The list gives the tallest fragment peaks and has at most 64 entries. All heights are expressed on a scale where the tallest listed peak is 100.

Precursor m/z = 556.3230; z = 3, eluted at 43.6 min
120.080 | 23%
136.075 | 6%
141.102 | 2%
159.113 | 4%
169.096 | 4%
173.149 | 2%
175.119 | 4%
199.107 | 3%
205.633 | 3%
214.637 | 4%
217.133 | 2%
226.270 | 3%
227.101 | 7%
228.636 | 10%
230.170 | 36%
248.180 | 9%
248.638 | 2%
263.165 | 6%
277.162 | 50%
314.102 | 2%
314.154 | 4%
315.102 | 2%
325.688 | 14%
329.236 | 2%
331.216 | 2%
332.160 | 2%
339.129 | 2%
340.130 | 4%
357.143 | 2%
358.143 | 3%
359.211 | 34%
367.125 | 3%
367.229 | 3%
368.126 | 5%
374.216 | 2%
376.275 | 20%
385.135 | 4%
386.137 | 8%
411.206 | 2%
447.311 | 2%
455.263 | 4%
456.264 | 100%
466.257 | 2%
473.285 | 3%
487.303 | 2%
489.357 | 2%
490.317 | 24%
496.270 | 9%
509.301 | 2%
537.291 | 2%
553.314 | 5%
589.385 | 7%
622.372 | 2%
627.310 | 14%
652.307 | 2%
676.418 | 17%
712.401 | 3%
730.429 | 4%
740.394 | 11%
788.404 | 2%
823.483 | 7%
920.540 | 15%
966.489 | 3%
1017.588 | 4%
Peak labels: y1 +K[+229.1629] 376.275; y2 +N 490.317; y3 +V 589.385; y4 +S 676.418; y5 +F 823.483; y6 +P 920.540; y7 +P 1017.588; y7++ 509.301; b1 +[+229.1629]-E 359.211; b2 +P 456.264; b3 +P 553.314; y2-NH3 473.285; a1 331.216; internal PFS 332.160; imm. F 120.080; cleaved tag 230.170
Assignment: [+229.1629]-EPPPPPFSVNK[+229.1629]
Confidence: 99%
Other contenders: none in contention
Precursor mass error: -1.4 ppm; Share of listed intensity explained: 55%; Cleavages seen: 10 of 10; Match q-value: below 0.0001; Protein's organism: Homo sapiens; Precursor neutral mass: 1665.947 Da

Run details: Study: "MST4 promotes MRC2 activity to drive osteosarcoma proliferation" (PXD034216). Organism of origin: Homo sapiens. Recorded for this sample: strain: SaOS-2; material: osteosarcoma cells; tmt mix: MST4 overexpression and empty vector control, three replicates each. The digest was prepared with trypsin. The instrument was Orbitrap Fusion, and the fragmentation method was HCD.